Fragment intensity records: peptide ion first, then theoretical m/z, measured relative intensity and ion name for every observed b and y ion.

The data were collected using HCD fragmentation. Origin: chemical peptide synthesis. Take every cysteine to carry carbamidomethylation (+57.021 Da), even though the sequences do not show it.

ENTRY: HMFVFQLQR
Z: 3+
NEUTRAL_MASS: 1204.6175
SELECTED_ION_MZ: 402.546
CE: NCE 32
peak_mz | abundance [%] | label
---: | ---: | ---:
175.119 | 89 | y1
269.107 | 82 | b2
303.178 | 46 | y2
416.175 | 92 | b3
416.262 | 100 | y3
515.244 | 78 | b4
544.320 | 75 | y4
662.312 | 12 | b5
691.389 | 14 | y5

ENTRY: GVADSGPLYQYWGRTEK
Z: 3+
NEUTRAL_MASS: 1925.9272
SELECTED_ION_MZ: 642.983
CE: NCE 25
peak_mz | abundance [%] | label
---: | ---: | ---:
157.097 | 27 | b2
228.134 | 5 | b3
343.161 | 2 | b4
430.193 | 1 | b5
590.326 | 2 | y5
615.799 | 2 | y9²⁺
720.867 | 10 | y11²⁺
749.378 | 14 | y12²⁺
776.405 | 2 | y6
792.894 | 29 | y13²⁺
850.407 | 35 | y14²⁺
885.926 | 100 | y15²⁺
939.468 | 2 | y7
1067.527 | 2 | y8
1230.590 | 1 | y9

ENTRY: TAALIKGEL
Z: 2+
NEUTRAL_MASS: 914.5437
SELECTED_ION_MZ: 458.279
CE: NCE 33
peak_mz | abundance [%] | label
---: | ---: | ---:
132.102 | 7 | y1
173.092 | 100 | b2
244.129 | 35 | b3
357.213 | 8 | b4
446.261 | 78 | y4
559.345 | 46 | y5
672.429 | 23 | y6
743.466 | 45 | y7
784.456 | 3 | b8
814.503 | 5 | y8

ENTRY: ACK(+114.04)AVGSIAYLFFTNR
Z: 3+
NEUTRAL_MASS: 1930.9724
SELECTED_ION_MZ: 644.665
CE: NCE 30
peak_mz | abundance [%] | label
---: | ---: | ---:
175.119 | 4 | y1
232.075 | 3 | b2
289.162 | 5 | y2
342.677 | 2 | y5²⁺
390.210 | 17 | y3
394.690 | 3 | b7²⁺
399.219 | 2 | y6²⁺
451.232 | 4 | b8²⁺
474.213 | 5 | b3
486.750 | 9 | b9²⁺
537.278 | 47 | y4
545.250 | 6 | b4
568.282 | 3 | b10²⁺
644.318 | 11 | b5
684.346 | 100 | y5
701.340 | 3 | b6
788.372 | 15 | b7
797.430 | 44 | y6
960.494 | 40 | y7
972.493 | 23 | b9
1031.531 | 21 | y8
1135.556 | 14 | b10
1248.641 | 3 | b11

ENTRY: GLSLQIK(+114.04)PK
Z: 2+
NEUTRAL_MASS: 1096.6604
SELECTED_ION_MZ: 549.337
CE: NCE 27
peak_mz | abundance [%] | label
---: | ---: | ---:
147.113 | 3 | y1
171.113 | 30 | b2
244.166 | 60 | y2
258.145 | 42 | b3
364.227 | 14 | y5²⁺
371.229 | 10 | b4
420.769 | 13 | y6²⁺
464.285 | 27 | y7²⁺
486.303 | 72 | y3
499.287 | 12 | b5
520.827 | 4 | y8²⁺
599.388 | 83 | y4
612.372 | 10 | b6
727.446 | 100 | y5
840.530 | 34 | y6
854.509 | 24 | b7
927.562 | 69 | y7

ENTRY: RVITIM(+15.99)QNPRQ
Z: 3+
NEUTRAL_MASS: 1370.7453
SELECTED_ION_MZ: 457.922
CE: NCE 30
peak_mz | abundance [%] | label
---: | ---: | ---:
147.076 | 51 | y1
200.619 | 6 | y3²⁺
256.177 | 4 | b2
257.640 | 3 | y4²⁺
303.178 | 7 | y2
365.718 | 10 | b6²⁺
369.261 | 21 | b3
395.187 | 6 | y6²⁺
400.230 | 100 | y3
470.309 | 72 | b4
514.273 | 51 | y4
535.295 | 4 | b9²⁺
583.393 | 99 | b5
613.345 | 4 | b10²⁺
642.332 | 61 | y5
730.428 | 19 | b6
789.367 | 22 | y6
858.487 | 4 | b7

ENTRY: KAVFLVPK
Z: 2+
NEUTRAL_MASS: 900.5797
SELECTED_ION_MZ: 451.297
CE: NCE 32
peak_mz | abundance [%] | label
---: | ---: | ---:
147.113 | 15 | y1
200.139 | 4 | b2
244.166 | 100 | y2
299.208 | 6 | b3
343.234 | 7 | y3
446.276 | 5 | b4
456.318 | 2 | y4
559.360 | 18 | b5
603.386 | 6 | y5
658.429 | 21 | b6
702.455 | 11 | y6
773.492 | 13 | y7